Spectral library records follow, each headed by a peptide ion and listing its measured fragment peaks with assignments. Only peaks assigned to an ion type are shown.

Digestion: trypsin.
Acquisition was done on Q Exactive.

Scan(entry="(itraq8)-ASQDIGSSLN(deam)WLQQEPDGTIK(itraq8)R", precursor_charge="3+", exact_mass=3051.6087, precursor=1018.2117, peak_list=[(1090.647, 100, "y7"), (706.364, 86, "b4"), (376.248, 70, "b1"), (439.789, 65, "y5^2+"), (878.572, 53, "y5"), (159.092, 50, "W immonium"), (175.119, 44, "y1"), (1278.641, 43, "b10"), (887.988, 36, "y12^2+"), (545.829, 36, "y7^2+"), (819.450, 29, "b5"), (1050.531, 25, "b8"), (305.211, 25, "whole tag"), (1163.622, 24, "b9"), (945.500, 24, "y13^2+"), (1219.675, 21, "y8"), (591.338, 20, "b3"), (1347.733, 20, "y9"), (876.467, 20, "b6"), (963.493, 19, "b7"), (1032.509, 18, "b8-H2O")])
How sure: 90%
Alternatives: (itraq8)-ASQDIGSSLNWLQQEPDGTIK(itraq8)R selected as M+1 [10%]

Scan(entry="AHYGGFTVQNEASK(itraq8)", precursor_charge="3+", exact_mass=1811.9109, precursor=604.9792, peak_list=[(538.347, 100, "y2"), (209.103, 85, "b2"), (609.383, 73, "y3"), (716.314, 63, "b7-H2O"), (110.072, 63, "H immonium"), (451.315, 62, "y1"), (226.082, 42, "internal-NE-H2O"), (101.071, 40, "Q immonium"), (734.322, 38, "b7"), (372.167, 38, "b3"), (633.278, 30, "b6"), (102.055, 21, "E immonium"), (244.093, 18, "internal-NE"), (852.463, 18, "y5"), (815.380, 17, "b8-H2O"), (243.109, 17, "internal-QN"), (486.208, 15, "b5"), (738.420, 15, "y4"), (136.076, 15, "Y immonium"), (833.390, 14, "b8")])
How sure: 99%

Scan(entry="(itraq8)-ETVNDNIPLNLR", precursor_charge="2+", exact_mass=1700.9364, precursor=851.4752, peak_list=[(434.253, 100, "b1"), (839.511, 85, "y7"), (1397.740, 79, "b10-NH3"), (175.119, 76, "y1"), (612.384, 70, "y5"), (1268.700, 58, "y11"), (1068.579, 46, "y9"), (977.482, 39, "b6"), (1090.564, 36, "b7"), (842.963, 33, "precursor-NH3^2+"), (863.438, 33, "b5"), (595.356, 32, "y5-NH3"), (535.300, 30, "b2"), (1167.652, 27, "y10"), (406.255, 25, "a1"), (325.187, 24, "internal-NIP")])
How sure: 99%

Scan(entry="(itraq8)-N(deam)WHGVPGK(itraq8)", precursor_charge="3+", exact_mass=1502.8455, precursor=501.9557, peak_list=[(400.702, 100, "b4^2+"), (372.191, 99, "b3^2+"), (110.072, 94, "H immonium"), (605.389, 78, "y3"), (420.237, 72, "b1"), (606.312, 48, "b2"), (303.199, 34, "y3^2+"), (508.338, 29, "y2"), (451.315, 26, "y1"), (195.087, 18, "internal-HG"), (324.144, 12, "internal-WH"), (800.390, 10, "b4"), (381.165, 10, "internal-WHG"), (305.209, 5, "whole tag"), (743.369, 4, "b3")])
How sure: 99%